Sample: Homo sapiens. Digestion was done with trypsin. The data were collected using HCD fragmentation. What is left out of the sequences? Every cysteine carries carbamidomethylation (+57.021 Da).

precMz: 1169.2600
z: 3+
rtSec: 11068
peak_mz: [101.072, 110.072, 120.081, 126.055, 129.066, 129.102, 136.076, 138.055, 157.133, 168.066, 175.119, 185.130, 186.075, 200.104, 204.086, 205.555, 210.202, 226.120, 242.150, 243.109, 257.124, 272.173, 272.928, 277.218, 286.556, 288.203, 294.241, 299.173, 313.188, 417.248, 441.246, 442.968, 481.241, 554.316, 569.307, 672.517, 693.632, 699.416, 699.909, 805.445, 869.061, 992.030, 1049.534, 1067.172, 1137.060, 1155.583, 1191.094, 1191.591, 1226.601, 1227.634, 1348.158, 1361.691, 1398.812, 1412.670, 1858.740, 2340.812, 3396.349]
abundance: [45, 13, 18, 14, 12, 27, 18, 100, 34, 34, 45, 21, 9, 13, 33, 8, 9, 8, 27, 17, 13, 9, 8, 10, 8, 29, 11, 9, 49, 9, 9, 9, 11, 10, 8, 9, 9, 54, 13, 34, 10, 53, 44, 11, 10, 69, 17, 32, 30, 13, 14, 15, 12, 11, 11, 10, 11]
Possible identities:
* ALQAGQLENQAAPDDTQGSPDLGAVELRIEELR at M+1 (confidence 0.60)
* ALQAGQLEN[Deamidated]QAAPDDTQGSPDLGAVELRIEELR (confidence 0.20)
* ALQAGQLENQ[Deamidated]AAPDDTQGSPDLGAVELRIEELR (confidence 0.10)
Protein match: Serine/threonine-protein kinase N1 (PKN1, Q16512)
Residues: 187-219
Precursor neutral mass: 3504.758 Da (M+1 peak)
Explained peaks, taking the likeliest candidate: 175.12 is y1, 288.20 is y2, 417.25 is y3, 699.42 is y12++, 805.45 is y14++, 992.03 is y18++, 1049.53 is y19++, 1155.58 is y21++, 1191.09 is y22++, 1226.60 is y23++, 185.13 is b2, 313.19 is b3, 441.25 is b5, 569.31 is b6, 157.13 is a2, 129.07 is int. AG, 200.10 is int. QA, 242.15 is int. LQ, 243.11 is int. NQ, 257.12 is int. QAG, 299.17 is int. GQL, 101.07 is immonium Q, 1191.59 is y22++ isotope